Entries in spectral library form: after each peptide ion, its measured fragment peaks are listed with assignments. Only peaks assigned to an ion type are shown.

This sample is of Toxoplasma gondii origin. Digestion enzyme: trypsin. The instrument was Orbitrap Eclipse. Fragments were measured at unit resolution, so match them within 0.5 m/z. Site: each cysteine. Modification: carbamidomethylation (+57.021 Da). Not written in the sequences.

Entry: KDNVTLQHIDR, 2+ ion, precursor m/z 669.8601
101.04; 154 [a1]
175.16; 536 [y1]
226.06; 176 [b2-18]
244.14; 281 [b2]
341.19; 177 [b3-17]
403.29; 171 [y3]
429.27; 174 [a4]
540.30; 475 [y4]
541.38; 194 [y4+i]
548.55; 235 [y9(2+)]
650.45; 188 [y5-18]
660.70; 306 [parent-18(2+)]
781.46; 465 [y6]
782.53; 204 [y6+i]
882.59; 1000 [y7]
883.55; 598 [y7+i]
981.65; 164 [y8]
1095.70; 332 [y9]
1096.73; 202 [y9+i]
1210.69; 273 [y10]
1211.66; 239 [y10+i]
Match probability: 0.99

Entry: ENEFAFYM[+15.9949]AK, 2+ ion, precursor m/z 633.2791
102.02; 246 [a1]
120.09; 364 [imm(F)]
136.09; 535 [imm(Y)]
147.17; 188 [y1]
226.10; 553 [b2-18]
244.20; 361 [b2]
338.19; 367 [y5(2+)]
355.22; 444 [b3-18]
365.19; 274 [y3]
373.11; 255 [b3]
502.28; 294 [b4-18]
528.40; 489 [y4]
529.36; 209 [y4+i]
675.41; 763 [y5]
746.45; 1000 [y6]
747.41; 348 [y6+i]
893.54; 435 [y7]
894.59; 181 [y7+i]
Match probability: 0.99